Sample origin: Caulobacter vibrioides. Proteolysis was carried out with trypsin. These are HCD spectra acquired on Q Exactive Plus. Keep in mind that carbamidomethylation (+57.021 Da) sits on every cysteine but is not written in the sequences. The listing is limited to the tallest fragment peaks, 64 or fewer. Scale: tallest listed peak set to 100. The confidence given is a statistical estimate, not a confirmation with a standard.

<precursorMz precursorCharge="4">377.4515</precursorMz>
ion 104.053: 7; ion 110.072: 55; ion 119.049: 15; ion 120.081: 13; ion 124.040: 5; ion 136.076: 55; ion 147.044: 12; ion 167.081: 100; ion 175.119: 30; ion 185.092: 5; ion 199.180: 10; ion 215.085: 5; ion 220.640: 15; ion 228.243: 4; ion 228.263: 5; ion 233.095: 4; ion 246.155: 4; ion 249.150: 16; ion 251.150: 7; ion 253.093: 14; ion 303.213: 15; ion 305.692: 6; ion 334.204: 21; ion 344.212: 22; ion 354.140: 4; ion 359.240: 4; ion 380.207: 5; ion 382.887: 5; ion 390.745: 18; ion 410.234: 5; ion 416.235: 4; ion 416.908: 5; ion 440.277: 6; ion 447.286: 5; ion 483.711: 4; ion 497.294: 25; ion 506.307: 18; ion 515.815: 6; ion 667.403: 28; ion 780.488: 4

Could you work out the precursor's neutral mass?
Take the m/z, subtract 1.00728, multiply what remains by 4, and you get 1505.777 Da.

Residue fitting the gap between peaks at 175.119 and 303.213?
The residue matching the gap of 128.094 is lysine (K), residue mass 128.095.

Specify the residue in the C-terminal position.
Arginine, written R.

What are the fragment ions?
104.053 is imm(M), 110.072 is imm(H), 175.119 is y1, 220.640 is y3++, 233.095 is a2, 249.150 is y4++, 251.150 is int. HL, 253.093 is int. DH, 303.213 is y2, 305.692 is y5++, 334.204 is y6++, 344.212 is y9+++, 354.140 is int. TDH, 390.745 is y7++, 416.235 is y11+++, 440.277 is y3, 447.286 is y8++, 497.294 is y4, 515.815 is y9++, 667.403 is y6, 780.488 is y7

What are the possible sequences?
EMTDHLIGLGHKR 99%

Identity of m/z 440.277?
m/z 440.277: y3, the last 3 residues (HKR), charge 1+.

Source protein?
SalR-family ligand-binding transcriptional regulator (CCNA_02401, A0A0H3CAD0), residues 180 to 192.

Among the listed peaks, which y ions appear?
y1, y2, y3, y4, y5, y6, y7, y8, y9 and y11.